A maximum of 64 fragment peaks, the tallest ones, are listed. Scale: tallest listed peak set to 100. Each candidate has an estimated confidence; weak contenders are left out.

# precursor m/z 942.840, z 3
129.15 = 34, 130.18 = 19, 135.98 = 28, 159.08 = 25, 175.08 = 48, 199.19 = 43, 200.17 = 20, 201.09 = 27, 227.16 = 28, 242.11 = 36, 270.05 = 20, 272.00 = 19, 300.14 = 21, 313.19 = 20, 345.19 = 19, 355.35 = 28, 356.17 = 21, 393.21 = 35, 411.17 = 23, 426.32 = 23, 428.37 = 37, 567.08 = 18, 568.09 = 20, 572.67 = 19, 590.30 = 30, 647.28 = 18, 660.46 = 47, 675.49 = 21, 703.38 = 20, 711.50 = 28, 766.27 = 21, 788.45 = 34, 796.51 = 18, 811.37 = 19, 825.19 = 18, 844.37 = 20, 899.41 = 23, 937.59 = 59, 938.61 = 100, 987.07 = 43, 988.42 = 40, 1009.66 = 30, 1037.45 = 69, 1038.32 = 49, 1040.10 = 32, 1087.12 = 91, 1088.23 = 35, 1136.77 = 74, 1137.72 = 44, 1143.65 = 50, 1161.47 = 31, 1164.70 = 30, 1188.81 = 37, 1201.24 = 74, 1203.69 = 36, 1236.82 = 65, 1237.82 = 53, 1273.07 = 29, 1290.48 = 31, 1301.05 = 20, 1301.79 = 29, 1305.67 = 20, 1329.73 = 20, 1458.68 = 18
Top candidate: ILQAEVVTVSQEAEWNQIQPFLKR 0.99
Modifications: none
Formula: C128H204N34O38
Calculated mass: 2825.5076 Da
Matched intensity: 41%
Backbone bonds with an ion: 14 of 23
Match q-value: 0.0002
Source protein: Exonuclease 3'-5' domain-containing protein 2 (Exd2, Q8VEG4)
Location: 103-126
Taxon: Mus musculus
Ion assignments:
| m/z | ion |
|---|---|
| 1087.12 | y18 2+ |
| 1201.24 | y20 2+ |
| 1136.77 | y19 2+ |
| 1037.45 | y17 2+ |
| 1236.82 | y21 2+ |
| 937.59 | y15 2+ |
| 1143.65 | y9 |
| 175.08 | y1 |
| 660.46 | y5 |
| 199.19 | a2 |
| 987.07 | y16 2+ |
| 788.45 | y6 |
| 355.35 | b3 |
| 227.16 | b2 |
| 159.08 | imm W |
| 899.41 | b16 2+ or y23-H2O 3+ |
| 426.32 | b4 |
| 1301.05 | y22 2+ |
| 1329.73 | y10 |
| 1458.68 | y11 |

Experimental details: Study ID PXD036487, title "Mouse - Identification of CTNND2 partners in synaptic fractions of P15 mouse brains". Sample from Mus musculus. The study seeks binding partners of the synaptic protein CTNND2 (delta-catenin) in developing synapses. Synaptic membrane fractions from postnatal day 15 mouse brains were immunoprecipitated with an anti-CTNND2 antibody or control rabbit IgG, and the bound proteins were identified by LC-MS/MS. Sample details: strain: Swiss; material: brain synaptic membrane fraction; time: postnatal day 15. Proteolytic enzyme: trypsin. Fragmentation: HCD; instrument: Orbitrap Fusion. Expect fragment mass errors of up to 0.5 m/z.